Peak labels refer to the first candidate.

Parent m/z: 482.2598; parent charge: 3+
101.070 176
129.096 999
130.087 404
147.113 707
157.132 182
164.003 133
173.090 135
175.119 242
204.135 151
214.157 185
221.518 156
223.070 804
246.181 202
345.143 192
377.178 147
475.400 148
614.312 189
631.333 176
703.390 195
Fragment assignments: 147.113 -> y1, 246.181 -> y2, 703.390 -> y6, 614.312 -> b5, 130.087 -> y1-NH3, 345.143 -> internal-QSE, 101.070 -> imm. Q
Likeliest peptide: KIEQDQSEQIVK, fairly high, 90%
Calculated mass: 1443.7569 Da | Precursor error: +0.4 ppm | Protein: Peptidoglycan-N-acetylglucosamine deacetylase (pgdA, Q8DP63) | Neutral mass: 1443.758 Da | Residues the ladder does not order: K1-D5, S7-I10

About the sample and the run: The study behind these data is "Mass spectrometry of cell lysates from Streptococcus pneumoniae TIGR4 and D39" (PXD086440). The study's record names Streptococcus pneumoniae TIGR4 and Streptococcus pneumoniae D39. The sample: strain: TIGR4; genotype: wild type; material: cell lysate; extract: size-exclusion fractions 4-5, >10 kDa, SDS-PAGE band. Peptides were produced with trypsin as the protease. The instrument was Q Exactive HF.